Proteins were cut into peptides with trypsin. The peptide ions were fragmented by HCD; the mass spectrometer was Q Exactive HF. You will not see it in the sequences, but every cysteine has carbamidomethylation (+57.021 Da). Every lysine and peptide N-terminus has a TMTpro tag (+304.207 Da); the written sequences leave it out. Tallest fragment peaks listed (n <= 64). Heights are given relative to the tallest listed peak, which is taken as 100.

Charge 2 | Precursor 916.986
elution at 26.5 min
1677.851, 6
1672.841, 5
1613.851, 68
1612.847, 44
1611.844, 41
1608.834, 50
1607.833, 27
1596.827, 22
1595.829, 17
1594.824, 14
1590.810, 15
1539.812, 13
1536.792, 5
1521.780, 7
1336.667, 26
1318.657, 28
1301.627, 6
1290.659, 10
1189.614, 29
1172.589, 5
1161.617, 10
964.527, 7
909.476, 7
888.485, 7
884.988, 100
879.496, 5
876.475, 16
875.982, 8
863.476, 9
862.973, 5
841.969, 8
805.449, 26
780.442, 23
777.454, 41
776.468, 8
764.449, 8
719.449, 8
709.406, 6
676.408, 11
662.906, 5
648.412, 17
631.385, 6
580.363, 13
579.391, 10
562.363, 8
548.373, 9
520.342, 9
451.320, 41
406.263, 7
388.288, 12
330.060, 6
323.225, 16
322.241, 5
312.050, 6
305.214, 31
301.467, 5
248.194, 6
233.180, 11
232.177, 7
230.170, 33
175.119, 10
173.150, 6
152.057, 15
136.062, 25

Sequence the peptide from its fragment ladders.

A precursor at m/z 916.986 with charge 2+ means a neutral mass of 1831.957 Da.

With water plus a proton (19.018) as the starting point, the y ladder from the C-terminus reads:
y1 451.320: +432.302 = K(+304.21)
y2 580.363: +129.043 = E
y3 709.406: +129.043 = E
y4 780.442: +71.036 = A
Spacing between the final y ion and MH+: 1052.52 = a gap that this step does not resolve

With a proton (1.007) as the starting point, the b ladder from the N-terminus reads:
b1 406.263: +405.256 = T with the terminal +304.21
b2 562.363: +156.100 = R
b3 676.408: +114.045 = N
b4 805.449: +129.041 = E

Joining the ladders at b 805.449 and y 780.442: 248.08 = a gap, perhaps M(+15.99) + T

So far the sequence reads TRNE{248.08}AEEK, with masses in place of the unread parts.

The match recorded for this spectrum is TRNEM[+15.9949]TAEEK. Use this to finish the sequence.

248.08: M[+15.9949]T, 248.083 by calculation
The peptide's calculated mass is 1831.960 Da.

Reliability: 99%
Peak identities:
305.214: whole tag
406.263: b1
451.320: y1
562.363: b2
580.363: y2
648.412: a3
676.408: b3
709.406: y3
777.454: a4
780.442: y4
805.449: b4
863.476: y5-18
884.988: precursor-64^2
888.485: b5-64
964.527: y6-64
1189.614: b8-64
1318.657: b9-64